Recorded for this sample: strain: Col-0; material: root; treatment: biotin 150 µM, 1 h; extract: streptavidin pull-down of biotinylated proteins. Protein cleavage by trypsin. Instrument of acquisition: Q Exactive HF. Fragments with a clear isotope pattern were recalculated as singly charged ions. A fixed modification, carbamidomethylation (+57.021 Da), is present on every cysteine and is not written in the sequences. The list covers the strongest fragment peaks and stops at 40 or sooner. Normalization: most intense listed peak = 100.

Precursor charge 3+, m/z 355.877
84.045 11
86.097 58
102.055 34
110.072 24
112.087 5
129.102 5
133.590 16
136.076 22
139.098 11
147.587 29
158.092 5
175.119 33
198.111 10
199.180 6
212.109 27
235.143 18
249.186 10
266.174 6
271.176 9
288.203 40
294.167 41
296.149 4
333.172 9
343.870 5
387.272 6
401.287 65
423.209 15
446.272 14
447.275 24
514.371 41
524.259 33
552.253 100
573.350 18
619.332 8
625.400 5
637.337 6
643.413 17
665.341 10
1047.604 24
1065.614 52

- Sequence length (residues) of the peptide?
  8 amino acid residues.

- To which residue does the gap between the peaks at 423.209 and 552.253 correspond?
  A residue mass of 129.043, that of glutamate (E), matches the observed gap of 129.044.

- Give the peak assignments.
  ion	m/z
y1 +R	175.119
y2 +L	288.203
y3 +L	401.287
y4 +L	514.371
y5 +E	643.413
b2 +RH	294.167
b2^2	147.587
b3 +E	423.209
b3^2	212.109
b4 +E	552.253
b5 +L	665.341
b5^2	333.172
y1-NH3	158.092
y2-NH3	271.176
y5-H2O	625.400
a2	266.174
a4	524.259
a5	637.337
precursor	1065.614
immonium E-H2O	84.045
immonium L/I	86.097
immonium E	102.055
immonium H	110.072
immonium R-NH3	112.087

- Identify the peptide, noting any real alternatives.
  RHEELLLR
P(correct): 99%

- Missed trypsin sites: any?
  Cleavage was missed after R1, for a total of 1.